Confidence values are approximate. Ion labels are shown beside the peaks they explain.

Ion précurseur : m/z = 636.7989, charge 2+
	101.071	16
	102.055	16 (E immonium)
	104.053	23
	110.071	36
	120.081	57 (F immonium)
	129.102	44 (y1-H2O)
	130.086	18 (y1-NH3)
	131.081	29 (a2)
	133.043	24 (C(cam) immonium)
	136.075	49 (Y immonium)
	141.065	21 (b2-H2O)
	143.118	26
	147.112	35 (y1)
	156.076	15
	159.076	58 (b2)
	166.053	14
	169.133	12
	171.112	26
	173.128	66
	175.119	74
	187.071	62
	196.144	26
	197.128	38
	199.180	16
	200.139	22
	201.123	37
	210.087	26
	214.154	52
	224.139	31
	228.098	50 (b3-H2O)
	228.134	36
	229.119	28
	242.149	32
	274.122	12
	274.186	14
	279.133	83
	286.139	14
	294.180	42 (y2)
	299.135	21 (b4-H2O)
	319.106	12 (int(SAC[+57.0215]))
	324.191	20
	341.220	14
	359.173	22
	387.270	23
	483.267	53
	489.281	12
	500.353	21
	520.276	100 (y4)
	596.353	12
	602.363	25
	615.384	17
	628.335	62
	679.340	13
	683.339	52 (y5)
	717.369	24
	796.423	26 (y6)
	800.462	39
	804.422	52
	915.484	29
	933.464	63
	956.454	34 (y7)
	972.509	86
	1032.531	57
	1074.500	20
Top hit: ASSAC[+57.0215]IYPEFK
Assignment confidence: very high
Mods: carbamidomethylation on C5
Theoretical neutral mass: 1271.5856 Da
Precursor mass error: -1.9 ppm
Bonds covered: 7 of 10
Protein: GDP-mannose 3,5-epimerase (At5g28840, Q93VR3)
Protein positions: 141-151
Taxon: Arabidopsis thaliana
Observed mass: 1271.583 Da
Cleavage: one end was not made by the enzyme

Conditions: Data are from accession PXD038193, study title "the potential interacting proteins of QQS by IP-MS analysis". The sample was obtained from Arabidopsis thaliana. Experimental condition: material: anthers; time: flower stage 12-15; genotype: wild type; extract: anti-FLAG immunoprecipitation. The protein sample was treated with trypsin for digestion. Mass spectrometer: LTQ. Fragmentation method: HCD.